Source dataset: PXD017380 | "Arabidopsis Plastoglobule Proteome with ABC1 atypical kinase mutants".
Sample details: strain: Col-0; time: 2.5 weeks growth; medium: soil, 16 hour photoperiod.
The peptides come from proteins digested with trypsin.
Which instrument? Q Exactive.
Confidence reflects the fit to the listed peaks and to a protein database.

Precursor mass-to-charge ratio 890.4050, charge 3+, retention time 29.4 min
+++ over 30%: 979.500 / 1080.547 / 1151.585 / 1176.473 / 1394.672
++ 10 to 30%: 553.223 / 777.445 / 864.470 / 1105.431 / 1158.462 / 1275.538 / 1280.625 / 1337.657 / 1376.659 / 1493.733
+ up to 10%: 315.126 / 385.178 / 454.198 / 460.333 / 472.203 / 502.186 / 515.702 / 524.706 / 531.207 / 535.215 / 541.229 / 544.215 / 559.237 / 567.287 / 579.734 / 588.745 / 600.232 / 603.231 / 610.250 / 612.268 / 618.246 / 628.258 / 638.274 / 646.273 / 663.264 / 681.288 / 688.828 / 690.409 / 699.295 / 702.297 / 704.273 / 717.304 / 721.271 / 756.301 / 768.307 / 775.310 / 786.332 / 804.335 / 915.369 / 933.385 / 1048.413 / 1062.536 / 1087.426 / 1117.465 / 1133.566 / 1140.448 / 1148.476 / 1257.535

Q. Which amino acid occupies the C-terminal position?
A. The residue is lysine (K).

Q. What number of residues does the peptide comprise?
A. It contains 28 residues.

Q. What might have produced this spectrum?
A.
* SPAESSSASEN[+0.9840]GAVGGEATDSSTETVIK: almost certain

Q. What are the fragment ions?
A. 385.178 (b4), 454.198 (b5-H2O), 472.203 (b5), 541.229 (b6-H2O), 559.237 (b6), 567.287 (y11-H2O++), 628.258 (b7-H2O), 646.273 (b7), 688.828 (y14-H2O++), 690.409 (y6), 699.295 (b8-H2O), 717.304 (b8), 777.445 (y7), 786.332 (b9-H2O), 804.335 (b9), 864.470 (y8), 915.369 (b10-H2O), 933.385 (b10), 979.500 (y9), 1048.413 (b11), 1062.536 (y10-H2O), 1080.547 (y10), 1087.426 (b12-H2O), 1105.431 (b12), 1133.566 (y11-H2O), 1148.476 (a13), 1151.585 (y11), 1158.462 (b13-H2O), 1176.473 (b13), 1257.535 (b14-H2O), 1275.538 (b14), 1280.625 (y12), 1337.657 (y13), 1376.659 (y14-H2O), 1394.672 (y14), 1493.733 (y15)